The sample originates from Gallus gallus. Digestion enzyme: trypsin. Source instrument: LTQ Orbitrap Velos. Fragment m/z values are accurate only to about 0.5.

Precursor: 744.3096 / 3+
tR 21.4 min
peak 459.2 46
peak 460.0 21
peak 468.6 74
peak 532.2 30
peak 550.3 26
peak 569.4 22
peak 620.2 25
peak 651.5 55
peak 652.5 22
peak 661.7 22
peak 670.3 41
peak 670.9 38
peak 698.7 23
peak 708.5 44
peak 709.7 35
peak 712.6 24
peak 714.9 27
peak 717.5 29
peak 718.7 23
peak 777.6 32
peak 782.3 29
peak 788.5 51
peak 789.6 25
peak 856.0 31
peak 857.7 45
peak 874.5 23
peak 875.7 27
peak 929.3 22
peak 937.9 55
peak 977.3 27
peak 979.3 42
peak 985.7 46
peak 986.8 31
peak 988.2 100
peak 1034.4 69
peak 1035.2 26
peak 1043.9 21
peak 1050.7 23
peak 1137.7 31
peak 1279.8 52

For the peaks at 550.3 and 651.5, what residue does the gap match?
gap=101.2; residue=threonine (T); residue mass=101.0

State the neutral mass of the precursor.
Mass (neutral) 2229.907 Da, computed as (m/z − 1.00728) × 3.

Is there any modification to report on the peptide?
Yes. Modification list: carbamidomethylation on C4, carbamidomethylation on C5 and carbamidomethylation on C15.

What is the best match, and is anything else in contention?
QKTC(cam)C(cam)VDTTSDFHTC(cam)QDK [99%]

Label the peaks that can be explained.
468.6: y7++ | 550.3: y4 | 569.4: y9++ | 620.2: y10++ | 651.5: y5 | 652.5: y5 isotope | 661.7: y11-H2O++ | 670.3: y11++ | 777.6: b6 or y13++ | 782.3: b13-H2O++ | 788.5: y6 | 789.6: y6 isotope | 857.7: y14++ | 874.5: b7-H2O | 937.9: y15++ | 985.7: b16++ | 988.2: y16++ | 1050.7: y8 | 1137.7: y9

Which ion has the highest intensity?
The m/z 988.2 peak is y16++, meaning the last 16 residues (TCCVDTTSDFHTCQDK), charge 2+.

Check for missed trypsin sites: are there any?
1 in total, after K2.

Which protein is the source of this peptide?
Gallinacin-11 (GAL11, Q6IV20), residues 57 to 74; the same sequence is also encoded elsewhere (other genes: 1).

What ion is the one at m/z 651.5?
Ion: y5. m/z: 651.5. Corresponds to the last 5 residues (TCQDK), charge 1+.